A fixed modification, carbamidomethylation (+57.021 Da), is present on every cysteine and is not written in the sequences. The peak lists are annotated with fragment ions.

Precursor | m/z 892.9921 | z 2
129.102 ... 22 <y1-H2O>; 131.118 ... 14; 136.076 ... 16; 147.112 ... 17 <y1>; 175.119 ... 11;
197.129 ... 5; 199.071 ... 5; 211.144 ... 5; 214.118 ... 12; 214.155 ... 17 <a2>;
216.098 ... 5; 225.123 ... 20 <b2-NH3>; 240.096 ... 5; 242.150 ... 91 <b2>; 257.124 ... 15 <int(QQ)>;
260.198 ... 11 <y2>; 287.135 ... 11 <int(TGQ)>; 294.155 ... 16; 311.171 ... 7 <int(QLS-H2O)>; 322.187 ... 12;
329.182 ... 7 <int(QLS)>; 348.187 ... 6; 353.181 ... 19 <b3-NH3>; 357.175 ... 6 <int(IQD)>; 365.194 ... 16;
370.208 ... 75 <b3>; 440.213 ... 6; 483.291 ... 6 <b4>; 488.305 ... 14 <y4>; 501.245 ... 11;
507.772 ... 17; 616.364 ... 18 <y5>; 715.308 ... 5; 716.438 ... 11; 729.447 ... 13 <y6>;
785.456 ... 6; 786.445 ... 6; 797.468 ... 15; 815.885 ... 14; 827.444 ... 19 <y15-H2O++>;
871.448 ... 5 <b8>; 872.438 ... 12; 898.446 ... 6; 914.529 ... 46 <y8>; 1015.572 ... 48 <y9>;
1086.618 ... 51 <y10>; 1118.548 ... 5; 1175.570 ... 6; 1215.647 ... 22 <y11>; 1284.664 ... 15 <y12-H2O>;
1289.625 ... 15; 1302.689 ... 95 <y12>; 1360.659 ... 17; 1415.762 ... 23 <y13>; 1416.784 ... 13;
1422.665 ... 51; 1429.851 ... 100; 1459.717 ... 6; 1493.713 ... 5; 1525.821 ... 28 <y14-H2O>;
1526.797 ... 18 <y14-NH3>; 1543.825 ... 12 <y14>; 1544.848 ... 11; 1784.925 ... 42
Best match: IQQLSEATGQIQDLIK (confidence 99%)
Modifications: none; Error: +0.9 ppm; Intensity explained: 60%; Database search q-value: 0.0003; From protein: Cytidine deaminase (NEMVEDRAFT_v1g211508, A7SFK0); Observed mass: 1783.970 Da

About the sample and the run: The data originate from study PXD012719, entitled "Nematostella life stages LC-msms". The specimen is from Nematostella vectensis. Digest: trypsin. Instrument of acquisition: Q Exactive. Multiply charged fragments may be listed at their singly charged m/z, since the data were charge-deconvoluted.